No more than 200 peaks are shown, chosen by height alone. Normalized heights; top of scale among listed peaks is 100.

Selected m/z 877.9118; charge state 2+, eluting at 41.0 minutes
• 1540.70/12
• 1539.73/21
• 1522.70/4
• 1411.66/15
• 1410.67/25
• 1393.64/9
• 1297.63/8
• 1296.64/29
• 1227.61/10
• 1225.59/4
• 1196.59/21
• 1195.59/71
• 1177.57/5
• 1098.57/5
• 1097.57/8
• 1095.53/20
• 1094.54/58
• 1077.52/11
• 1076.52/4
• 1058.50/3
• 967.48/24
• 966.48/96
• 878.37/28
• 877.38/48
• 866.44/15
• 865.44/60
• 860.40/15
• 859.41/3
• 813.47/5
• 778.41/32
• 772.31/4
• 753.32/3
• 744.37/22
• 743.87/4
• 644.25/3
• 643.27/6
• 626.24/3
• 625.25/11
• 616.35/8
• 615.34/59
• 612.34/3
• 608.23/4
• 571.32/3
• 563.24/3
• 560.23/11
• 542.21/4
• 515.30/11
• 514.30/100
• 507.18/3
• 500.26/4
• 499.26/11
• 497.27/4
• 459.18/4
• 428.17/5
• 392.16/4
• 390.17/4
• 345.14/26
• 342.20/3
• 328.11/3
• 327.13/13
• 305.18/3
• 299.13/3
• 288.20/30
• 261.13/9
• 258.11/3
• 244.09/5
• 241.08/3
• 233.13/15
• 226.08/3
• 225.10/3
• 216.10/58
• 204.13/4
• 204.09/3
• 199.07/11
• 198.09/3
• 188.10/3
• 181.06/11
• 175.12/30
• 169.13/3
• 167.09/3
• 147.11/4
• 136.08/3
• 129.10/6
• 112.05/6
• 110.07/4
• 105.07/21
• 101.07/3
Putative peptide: SQENTTQTSYTPEIR
How sure: 99%
Modifications: none
Calculated monoisotopic mass: 1753.8119 Da
Intensity explained: 71%
Bonds covered: 12 of 14
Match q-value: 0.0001
Protein: Mce/MlaD domain-containing protein (VC_1501, Q9KRY2)
Taxon: Vibrio cholerae
Precursor neutral mass: 1753.809 Da
Order not fixed by the main ion series: S1-Q2, P12-E13
Marked peaks: 101.07 = imm. Q, 136.08 = imm. Y, 175.12 = y1, 188.10 = a2, 198.09 = b2-H2O, 199.07 = b2-NH3, 216.10 = b2, 226.08 = internal EN-H2O, 244.09 = internal EN, 258.11 = internal QE, 288.20 = y2, 327.13 = b3-H2O, 328.11 = b3-NH3, 345.14 = b3, 459.18 = b4, 497.27 = y4-NH3, 514.30 = y4, 515.30 = y4 iso1, 542.21 = b5-H2O, 560.23 = b5, 615.34 = y5, 616.35 = y5 iso1, 643.27 = b6-H2O, 644.25 = b6-NH3, 772.31 = b7-NH3, 778.41 = y6, 865.44 = y7, 866.44 = y7 iso1, 966.48 = y8, 967.48 = y8 iso1, 1076.52 = y9-H2O, 1077.52 = y9-NH3, 1094.54 = y9, 1177.57 = y10-H2O, 1195.59 = y10, 1196.59 = y10 iso1, 1296.64 = y11, 1410.67 = y12, 1411.66 = y12 iso1, 1522.70 = y13-NH3, 1539.73 = y13

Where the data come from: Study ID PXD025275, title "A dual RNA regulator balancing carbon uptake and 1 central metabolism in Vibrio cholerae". Derived from Vibrio cholerae O1 biovar El Tor str. N16961. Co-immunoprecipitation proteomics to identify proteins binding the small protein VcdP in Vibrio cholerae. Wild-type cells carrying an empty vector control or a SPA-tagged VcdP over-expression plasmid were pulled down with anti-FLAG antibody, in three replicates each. The enzyme used for digestion was trypsin. Run on Q Exactive Plus, fragmented with HCD.